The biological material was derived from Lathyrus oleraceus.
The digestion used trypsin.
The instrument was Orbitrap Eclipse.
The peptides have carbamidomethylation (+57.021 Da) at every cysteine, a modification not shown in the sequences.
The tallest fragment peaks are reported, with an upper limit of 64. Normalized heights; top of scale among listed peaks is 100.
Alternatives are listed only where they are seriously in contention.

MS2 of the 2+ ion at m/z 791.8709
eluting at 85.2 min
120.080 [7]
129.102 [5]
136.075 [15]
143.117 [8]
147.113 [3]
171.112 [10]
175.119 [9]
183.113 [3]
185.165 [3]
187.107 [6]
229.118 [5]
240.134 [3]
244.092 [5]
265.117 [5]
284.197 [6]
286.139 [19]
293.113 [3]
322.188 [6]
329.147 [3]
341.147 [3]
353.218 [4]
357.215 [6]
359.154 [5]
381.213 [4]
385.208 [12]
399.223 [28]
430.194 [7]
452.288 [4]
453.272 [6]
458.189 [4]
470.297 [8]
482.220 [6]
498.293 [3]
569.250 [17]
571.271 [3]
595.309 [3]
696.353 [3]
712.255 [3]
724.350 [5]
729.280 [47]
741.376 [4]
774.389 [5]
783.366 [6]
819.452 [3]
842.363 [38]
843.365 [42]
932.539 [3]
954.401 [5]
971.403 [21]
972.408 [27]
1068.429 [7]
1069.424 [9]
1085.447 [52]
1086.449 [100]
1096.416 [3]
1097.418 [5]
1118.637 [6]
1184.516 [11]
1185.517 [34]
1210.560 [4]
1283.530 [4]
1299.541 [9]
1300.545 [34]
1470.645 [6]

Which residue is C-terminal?
Arginine (R).

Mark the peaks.
y1 175.119 | y2 322.188 | y3 482.220 | y4 569.250 | y5 729.280 | y6 842.363 | y7 971.403 | y8 1085.447 | y9 1184.516 | y10 1299.541 | b2 171.112 | b3 284.197 | b4 399.223 | b5 498.293 | b7 741.376 | y5-NH3 712.255 | y8-NH3 1068.429 | b4-H2O 381.213 | b6-NH3 595.309 | b7-NH3 724.350 | a2 143.117 | a5 470.297 | LD internal 229.118 | NE internal 244.092 | GLD internal 286.139 | DVN internal 329.147 | GLDV internal 385.208 | DVNE internal 458.189 | F immonium 120.080 | y8-NH3 M+1 1069.424

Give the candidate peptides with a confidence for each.
LGLDVNEICSCFR
Confidence: very strong, 99%
Other candidates: none

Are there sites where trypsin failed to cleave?
Missed cleavages: none.

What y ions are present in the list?
y1, y2, y3, y4, y5, y6, y7, y8, y9 and y10.

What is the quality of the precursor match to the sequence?
Compared with the calculated m/z (791.8713), the error amounts to -0.4 ppm.

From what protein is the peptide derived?
Uncharacterized protein (KIW84_020891, A0A9D4Y6B5, Pisum sativum), residues 317 to 329 (not unique: other genes encoding it, 1).